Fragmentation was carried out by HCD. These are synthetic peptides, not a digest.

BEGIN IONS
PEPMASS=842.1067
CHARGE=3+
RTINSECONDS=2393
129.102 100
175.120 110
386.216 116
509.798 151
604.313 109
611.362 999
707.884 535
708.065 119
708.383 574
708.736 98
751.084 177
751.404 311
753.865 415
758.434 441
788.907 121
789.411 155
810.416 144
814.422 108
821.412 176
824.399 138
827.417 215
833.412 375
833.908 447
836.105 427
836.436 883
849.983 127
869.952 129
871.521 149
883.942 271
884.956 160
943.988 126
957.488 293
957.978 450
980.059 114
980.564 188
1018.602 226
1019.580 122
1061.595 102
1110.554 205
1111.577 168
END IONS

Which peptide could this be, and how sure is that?
GTDEYFIRKPPSDFLFPKPNR 0.99

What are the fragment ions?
{"y1": 175.120, "y3": 386.216, "y8²⁺": 509.798, "b10²⁺": 604.313, "y5": 611.362, "y12²⁺": 707.884, "y12²⁺ iso1": 708.383, "b13²⁺": 753.865, "y6": 758.434, "b14²⁺": 827.417, "parent-H2O³⁺": 836.105, "parent-NH3³⁺": 836.436, "y14²⁺": 849.983, "y7": 871.521, "b15²⁺": 883.942, "b16²⁺": 957.488, "y16²⁺": 980.059, "y16²⁺ iso1": 980.564, "y8": 1018.602, "y17²⁺": 1061.595, "b9": 1110.554}

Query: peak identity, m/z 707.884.
The peak at m/z 707.884 is the ion y12²⁺, which here means the last 12 residues (PPSDFLFPKPNR), charge 2+.

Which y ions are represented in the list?
y1, y3, y5, y6, y7, y8, y12, y14, y16 and y17.